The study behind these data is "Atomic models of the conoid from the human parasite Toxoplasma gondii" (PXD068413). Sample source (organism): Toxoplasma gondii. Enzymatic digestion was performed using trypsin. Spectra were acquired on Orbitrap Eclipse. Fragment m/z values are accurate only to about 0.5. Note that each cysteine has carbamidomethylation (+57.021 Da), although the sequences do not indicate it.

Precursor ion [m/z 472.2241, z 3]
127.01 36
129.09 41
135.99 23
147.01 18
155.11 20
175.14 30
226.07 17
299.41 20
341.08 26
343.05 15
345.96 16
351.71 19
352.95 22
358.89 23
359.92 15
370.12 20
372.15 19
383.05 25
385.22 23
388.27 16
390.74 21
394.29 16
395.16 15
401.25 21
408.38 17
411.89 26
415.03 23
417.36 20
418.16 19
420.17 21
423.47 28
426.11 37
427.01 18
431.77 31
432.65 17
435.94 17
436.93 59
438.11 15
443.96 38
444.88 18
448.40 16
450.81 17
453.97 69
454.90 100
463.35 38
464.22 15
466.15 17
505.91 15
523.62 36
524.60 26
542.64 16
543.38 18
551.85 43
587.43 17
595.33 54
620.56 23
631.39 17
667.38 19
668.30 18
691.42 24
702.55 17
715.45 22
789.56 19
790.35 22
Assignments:
175.14: y(1)
691.42: y(6)
523.62: y(9)(2+)
551.85: y(10)(2+)
155.11: b(2)
226.07: b(3)
370.12: b(5)
420.17: b(9)(2+)
454.90: b(10)-H2O(2+)
127.01: a(2)
595.33: b(7) or y(11)(2+)
Potential peptides:
#1 GPASGPQEN[+0.9840]SEKGR, uncertain, 55%
#2 GPASGPQ[+0.9840]ENSEKGR, outside chance, 35%
Taxon: Toxoplasma gondii